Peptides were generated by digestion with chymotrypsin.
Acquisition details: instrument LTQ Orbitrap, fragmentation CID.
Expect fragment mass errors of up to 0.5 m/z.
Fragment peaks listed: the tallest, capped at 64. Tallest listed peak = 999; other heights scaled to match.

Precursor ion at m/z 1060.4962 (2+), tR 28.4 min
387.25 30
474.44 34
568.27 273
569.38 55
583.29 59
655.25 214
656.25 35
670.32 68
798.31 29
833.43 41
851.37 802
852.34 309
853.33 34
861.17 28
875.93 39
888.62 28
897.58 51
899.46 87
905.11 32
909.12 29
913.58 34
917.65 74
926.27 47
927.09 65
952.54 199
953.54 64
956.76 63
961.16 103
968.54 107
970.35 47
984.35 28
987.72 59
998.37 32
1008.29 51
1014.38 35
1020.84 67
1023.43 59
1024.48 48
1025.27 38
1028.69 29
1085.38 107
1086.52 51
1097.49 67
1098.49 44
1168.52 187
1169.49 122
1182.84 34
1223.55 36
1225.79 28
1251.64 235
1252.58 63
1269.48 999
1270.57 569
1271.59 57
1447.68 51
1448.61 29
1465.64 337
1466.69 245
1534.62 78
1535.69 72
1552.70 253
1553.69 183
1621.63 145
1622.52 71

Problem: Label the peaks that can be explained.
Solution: 655.25 y6, 851.37 y8 +PV, 952.54 y9 +T, 1023.43 y10 +A, 1223.55 y12 +AE, 1621.63 y16, 1097.49 b11, 1168.52 b12 +A, 1269.48 b13 +T, 1465.64 b15 +PV, 1552.70 b16 +S, 833.43 y8-H2O, 1251.64 b13-H2O, 1447.68 b15-H2O, 1534.62 b16-H2O, 961.16 b20-H2O^2, 568.27 y5 or a6, 968.54 b10 or y19^2, 656.25 y6 iso1, 852.34 y8 iso1, 953.54 y9 iso1, 1024.48 y10 iso1, 1098.49 b11 iso1, 1169.49 b12 iso1, 1270.57 b13 iso1, 1466.69 b15 iso1, 1553.69 b16 iso1, 1622.52 y16 iso1

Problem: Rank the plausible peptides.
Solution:
1. AIADKPGEDAEATPVSPAMSY - almost certain

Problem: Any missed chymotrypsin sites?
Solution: Zero.